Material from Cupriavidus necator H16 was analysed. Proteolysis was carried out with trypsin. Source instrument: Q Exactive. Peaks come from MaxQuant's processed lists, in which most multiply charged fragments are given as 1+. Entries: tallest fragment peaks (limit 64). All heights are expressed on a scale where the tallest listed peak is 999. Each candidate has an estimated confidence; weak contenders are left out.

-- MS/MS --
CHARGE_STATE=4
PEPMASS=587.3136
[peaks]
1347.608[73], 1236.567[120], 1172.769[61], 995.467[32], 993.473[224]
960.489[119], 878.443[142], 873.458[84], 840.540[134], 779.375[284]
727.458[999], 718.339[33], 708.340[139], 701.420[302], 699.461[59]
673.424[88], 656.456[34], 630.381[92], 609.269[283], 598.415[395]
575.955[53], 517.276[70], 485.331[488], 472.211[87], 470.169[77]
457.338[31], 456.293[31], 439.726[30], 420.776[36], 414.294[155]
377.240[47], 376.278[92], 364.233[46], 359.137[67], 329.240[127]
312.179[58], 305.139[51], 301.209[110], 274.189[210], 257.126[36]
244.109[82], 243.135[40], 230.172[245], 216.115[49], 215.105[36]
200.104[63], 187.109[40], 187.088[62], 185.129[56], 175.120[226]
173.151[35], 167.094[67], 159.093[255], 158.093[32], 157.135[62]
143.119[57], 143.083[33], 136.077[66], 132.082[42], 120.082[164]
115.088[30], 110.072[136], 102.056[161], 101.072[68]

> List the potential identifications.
{"(tmt)-AIALELAAQGWDVAVHC(cam)HR": "99%"}

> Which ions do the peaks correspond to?
101.072 is imm Q; 102.056 is imm E; 110.072 is imm H; 115.088 is AA-28 internal; 143.083 is AA internal; 157.135 is IA-28 internal; 158.093 is y1-17; 159.093 is imm W; 175.120 is y1; 185.129 is IA internal; 187.109 is DV-28 internal; 200.104 is AQ internal; 215.105 is DV internal; 216.115 is GW-28 internal; 230.172 is whole tag; 243.135 is LE internal; 244.109 is GW internal; 257.126 is AQG internal; 301.209 is b1; 305.139 is y4^2+; 312.179 is y2; 359.137 is GWD internal; 414.294 is b2; 439.726 is y7^2+; 457.338 is a3; 472.211 is y3; 485.331 is b3; 598.415 is b4; 609.269 is y4; 699.461 is a5; 708.340 is y5; 718.339 is y12^2+; 727.458 is b5; 779.375 is y6; 840.540 is b6; 878.443 is y7; 993.473 is y8; 1236.567 is y10; 1347.608 is y11-17